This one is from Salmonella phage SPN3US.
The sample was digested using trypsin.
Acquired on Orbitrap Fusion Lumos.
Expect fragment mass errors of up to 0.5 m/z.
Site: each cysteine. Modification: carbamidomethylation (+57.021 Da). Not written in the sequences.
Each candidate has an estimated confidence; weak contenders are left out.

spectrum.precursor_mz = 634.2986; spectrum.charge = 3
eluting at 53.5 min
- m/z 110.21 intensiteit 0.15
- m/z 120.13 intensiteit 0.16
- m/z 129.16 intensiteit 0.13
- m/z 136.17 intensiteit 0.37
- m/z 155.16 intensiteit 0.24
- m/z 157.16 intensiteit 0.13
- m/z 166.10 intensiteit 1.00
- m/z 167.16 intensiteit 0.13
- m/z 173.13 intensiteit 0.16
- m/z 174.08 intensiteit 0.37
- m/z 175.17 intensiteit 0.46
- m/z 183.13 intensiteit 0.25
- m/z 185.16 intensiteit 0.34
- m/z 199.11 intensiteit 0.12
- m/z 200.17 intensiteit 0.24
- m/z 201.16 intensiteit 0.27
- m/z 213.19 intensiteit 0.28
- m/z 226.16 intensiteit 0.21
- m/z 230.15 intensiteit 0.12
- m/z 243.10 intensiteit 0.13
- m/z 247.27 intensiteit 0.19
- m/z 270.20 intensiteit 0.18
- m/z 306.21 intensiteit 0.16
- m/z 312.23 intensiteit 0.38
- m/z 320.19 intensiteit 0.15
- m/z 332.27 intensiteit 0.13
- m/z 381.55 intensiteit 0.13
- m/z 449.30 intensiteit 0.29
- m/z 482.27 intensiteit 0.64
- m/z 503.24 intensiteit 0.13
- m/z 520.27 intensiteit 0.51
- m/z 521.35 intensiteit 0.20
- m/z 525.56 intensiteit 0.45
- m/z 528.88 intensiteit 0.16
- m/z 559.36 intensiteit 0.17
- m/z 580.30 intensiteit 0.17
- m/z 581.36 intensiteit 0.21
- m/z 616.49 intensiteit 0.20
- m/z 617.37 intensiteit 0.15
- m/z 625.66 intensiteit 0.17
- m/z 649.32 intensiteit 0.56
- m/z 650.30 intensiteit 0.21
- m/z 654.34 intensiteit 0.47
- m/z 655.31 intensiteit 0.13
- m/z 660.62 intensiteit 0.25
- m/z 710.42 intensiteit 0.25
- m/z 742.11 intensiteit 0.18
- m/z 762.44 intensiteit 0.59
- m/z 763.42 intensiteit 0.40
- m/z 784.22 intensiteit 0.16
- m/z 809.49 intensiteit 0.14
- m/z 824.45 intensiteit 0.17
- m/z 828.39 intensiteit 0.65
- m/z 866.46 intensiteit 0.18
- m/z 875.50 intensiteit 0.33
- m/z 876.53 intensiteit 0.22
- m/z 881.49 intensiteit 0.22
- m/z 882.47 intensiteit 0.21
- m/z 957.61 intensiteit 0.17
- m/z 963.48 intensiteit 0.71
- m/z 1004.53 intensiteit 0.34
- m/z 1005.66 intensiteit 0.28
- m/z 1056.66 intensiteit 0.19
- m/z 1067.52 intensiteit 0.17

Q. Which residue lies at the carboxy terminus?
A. Arginine, written R.

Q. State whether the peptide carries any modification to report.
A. Yes, it carries oxidation on M2.

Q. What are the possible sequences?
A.
1. VM[+15.9949]GDYSDIEIIEAHHR 0.99

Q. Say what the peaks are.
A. y14++ (828.39) | y6 (762.44) | y5 (649.32) | y4 (520.27) | y1 (175.17) | y2 (312.23) | Y immonium (136.17) | y8 (1004.53) | y7 (875.50) | y3 (449.30) | y11++ (660.62) | y7 isotope (876.53) | y5 isotope (650.30) | y4 isotope (521.35) | b2 (247.27) | y12++ (742.11) | y9++ (559.36) | b7 (784.22) | H immonium (110.21) | y4-NH3 or y8++ (503.24)

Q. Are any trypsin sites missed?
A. None.

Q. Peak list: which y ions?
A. y1, y2, y3, y4, y5, y6, y7, y8, y9, y11, y12 and y14.

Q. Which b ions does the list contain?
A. b2 and b7.